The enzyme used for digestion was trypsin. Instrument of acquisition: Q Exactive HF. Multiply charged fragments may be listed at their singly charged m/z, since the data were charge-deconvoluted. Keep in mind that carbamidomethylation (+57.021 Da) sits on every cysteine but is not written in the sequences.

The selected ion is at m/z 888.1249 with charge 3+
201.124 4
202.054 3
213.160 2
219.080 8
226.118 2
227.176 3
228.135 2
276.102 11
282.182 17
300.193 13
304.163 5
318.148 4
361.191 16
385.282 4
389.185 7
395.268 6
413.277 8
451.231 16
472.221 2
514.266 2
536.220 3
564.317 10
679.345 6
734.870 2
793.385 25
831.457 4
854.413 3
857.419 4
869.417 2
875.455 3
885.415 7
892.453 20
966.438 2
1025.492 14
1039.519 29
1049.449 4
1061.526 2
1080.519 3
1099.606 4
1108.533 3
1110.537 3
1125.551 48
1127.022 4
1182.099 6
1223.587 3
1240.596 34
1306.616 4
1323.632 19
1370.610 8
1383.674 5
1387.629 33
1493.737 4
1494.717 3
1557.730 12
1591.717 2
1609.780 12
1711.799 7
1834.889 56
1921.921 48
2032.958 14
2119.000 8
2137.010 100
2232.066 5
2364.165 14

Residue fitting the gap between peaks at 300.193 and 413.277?
For a gap of 113.084, the match is leucine or isoleucine (L/I), with residue mass 113.084.

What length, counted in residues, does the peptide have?
Length: 23 residues.

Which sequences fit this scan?
LSVLLSQSPQPEFRPESANPFYR - 99%

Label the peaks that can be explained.
201.124 → b2
213.160 → internal-VL
226.118 → internal-PQ
227.176 → internal-LL
282.182 → b3-H2O
300.193 → b3
385.282 → a4
395.268 → b4-H2O
413.277 → b4
831.457 → b15-H2O++
854.413 → y7
869.417 → y14++
966.438 → y8-NH3
1025.492 → y17++
1080.519 → y9
1125.551 → y19++
1182.099 → y20++
1383.674 → y11
1494.717 → y12-H2O
1609.780 → y13
1834.889 → y15
1921.921 → y16
2032.958 → y17-NH3
2119.000 → y18-H2O
2137.010 → y18
2232.066 → y19-H2O

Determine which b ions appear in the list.
b2, b3 and b4.